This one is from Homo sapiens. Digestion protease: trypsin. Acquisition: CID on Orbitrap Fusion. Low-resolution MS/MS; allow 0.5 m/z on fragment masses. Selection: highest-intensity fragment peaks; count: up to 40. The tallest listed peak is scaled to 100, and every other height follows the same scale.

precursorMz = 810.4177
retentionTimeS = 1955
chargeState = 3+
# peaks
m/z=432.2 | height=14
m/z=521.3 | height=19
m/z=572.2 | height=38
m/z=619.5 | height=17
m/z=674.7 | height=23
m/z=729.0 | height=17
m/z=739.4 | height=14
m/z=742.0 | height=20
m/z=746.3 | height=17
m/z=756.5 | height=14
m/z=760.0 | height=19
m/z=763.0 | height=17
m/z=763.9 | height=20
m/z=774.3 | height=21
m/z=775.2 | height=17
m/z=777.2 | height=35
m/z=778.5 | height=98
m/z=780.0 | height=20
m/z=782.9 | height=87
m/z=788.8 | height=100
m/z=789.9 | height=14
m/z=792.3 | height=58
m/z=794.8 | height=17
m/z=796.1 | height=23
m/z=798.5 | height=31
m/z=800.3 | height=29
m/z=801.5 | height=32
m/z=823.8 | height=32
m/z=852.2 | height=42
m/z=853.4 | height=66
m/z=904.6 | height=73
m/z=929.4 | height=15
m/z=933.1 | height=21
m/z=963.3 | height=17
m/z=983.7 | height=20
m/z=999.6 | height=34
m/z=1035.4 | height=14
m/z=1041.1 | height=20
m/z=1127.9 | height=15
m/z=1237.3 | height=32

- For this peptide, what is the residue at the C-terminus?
  R = arginine.

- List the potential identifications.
  (tmt)-EGGVPLAPNQPVHGTQADQER
Reliability: confident, 99%
Competing matches: none

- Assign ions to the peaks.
  - y3, 432.2
- y9(2+), 521.3
- b4, 572.2
- y11(2+), 619.5
- y6, 746.3
- b14-H2O(2+), 782.9
- y14(2+), 788.8
- b14(2+), 792.3
- b7, 853.4
- y8, 904.6
- y17(2+), 929.4
- b17-H2O(2+), 933.1
- b18(2+), 999.6
- b20(2+), 1127.9
- y11, 1237.3

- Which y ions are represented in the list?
  y3, y6, y8, y9, y11, y14 and y17.

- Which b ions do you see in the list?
  b4, b7, b14, b18 and b20.

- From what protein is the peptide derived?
  Autophagy-related protein 13 (ATG13, O75143), residues 307 to 327.